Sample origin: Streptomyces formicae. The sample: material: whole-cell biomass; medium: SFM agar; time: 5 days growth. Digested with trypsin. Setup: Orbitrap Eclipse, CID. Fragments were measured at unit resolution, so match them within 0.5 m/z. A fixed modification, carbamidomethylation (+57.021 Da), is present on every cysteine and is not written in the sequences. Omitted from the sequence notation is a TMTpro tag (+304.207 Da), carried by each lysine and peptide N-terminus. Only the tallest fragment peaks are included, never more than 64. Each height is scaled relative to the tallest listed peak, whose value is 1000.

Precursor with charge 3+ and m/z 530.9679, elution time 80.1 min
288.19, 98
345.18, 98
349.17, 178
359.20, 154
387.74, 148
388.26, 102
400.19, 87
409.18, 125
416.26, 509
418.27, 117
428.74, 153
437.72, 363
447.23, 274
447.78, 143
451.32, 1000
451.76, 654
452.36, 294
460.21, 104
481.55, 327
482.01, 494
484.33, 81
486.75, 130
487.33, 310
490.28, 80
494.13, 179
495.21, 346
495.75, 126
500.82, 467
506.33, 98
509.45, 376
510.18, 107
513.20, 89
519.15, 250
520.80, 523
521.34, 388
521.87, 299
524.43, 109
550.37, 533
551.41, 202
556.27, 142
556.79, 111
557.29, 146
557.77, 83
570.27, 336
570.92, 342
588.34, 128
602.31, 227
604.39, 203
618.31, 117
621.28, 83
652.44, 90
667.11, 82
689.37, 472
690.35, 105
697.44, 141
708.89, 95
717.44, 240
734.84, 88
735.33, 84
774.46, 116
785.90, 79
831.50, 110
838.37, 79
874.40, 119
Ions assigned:
288.19	y2
345.18	y6^2+
409.18	y8^2+
416.26	y3
418.27	b1
437.72	y9^2+
451.76	b6^2+
487.33	y4
495.21	b7^2+
588.34	b9^2+
602.31	y5
604.39	b2
652.44	b10^2+
689.37	y6
690.35	y6 isotope
708.89	b11^2+
717.44	b3
774.46	b4
831.50	b5
874.40	y9
Possible sequences:
1. LWLGGASDAQLR (0.99)
Calculated monoisotopic mass: 1589.8850 Da
Error: -2.0 ppm
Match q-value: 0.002
Protein match: Oxidoreductase (KY5_6677, A0A291QJS7)
Organism: Streptomyces formicae
Precursor neutral mass: 1589.882 Da
Cleavage: one end was not made by the enzyme
Order not shown by the fragments: none